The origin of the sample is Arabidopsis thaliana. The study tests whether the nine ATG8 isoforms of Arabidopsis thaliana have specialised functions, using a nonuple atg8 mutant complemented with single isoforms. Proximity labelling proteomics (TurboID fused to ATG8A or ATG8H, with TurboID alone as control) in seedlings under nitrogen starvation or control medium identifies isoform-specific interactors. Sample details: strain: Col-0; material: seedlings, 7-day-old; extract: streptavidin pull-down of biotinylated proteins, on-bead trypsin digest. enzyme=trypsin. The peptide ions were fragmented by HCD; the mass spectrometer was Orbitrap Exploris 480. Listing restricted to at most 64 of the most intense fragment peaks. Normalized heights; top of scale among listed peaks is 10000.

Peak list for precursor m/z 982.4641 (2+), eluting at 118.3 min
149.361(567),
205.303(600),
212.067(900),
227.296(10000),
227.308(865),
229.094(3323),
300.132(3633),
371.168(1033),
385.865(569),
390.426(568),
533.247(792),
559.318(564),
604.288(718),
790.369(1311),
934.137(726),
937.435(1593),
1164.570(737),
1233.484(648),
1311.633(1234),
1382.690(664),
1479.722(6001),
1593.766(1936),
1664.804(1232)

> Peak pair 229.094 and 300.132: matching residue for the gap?
The distance between the peaks is 71.038, which fits the residue mass of alanine (A), 71.037.

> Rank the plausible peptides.
NNAANPAFNLFWAGWDR
Estimated confidence: 99%
Could also be: none close

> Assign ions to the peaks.
212.067 (b2-NH3), 229.094 (b2), 300.132 (b3), 371.168 (b4), 533.247 (y4), 604.288 (y5), 790.369 (y6), 937.435 (y7), 1164.570 (y9), 1311.633 (y10), 1479.722 (y12), 1593.766 (y13), 1664.804 (y14)

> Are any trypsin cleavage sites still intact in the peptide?
No.

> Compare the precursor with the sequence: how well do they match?
theoretical_mz=982.4635; error=+0.6 ppm.

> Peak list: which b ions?
b2, b3 and b4.

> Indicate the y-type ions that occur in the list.
y4, y5, y6, y7, y9, y10, y12, y13 and y14.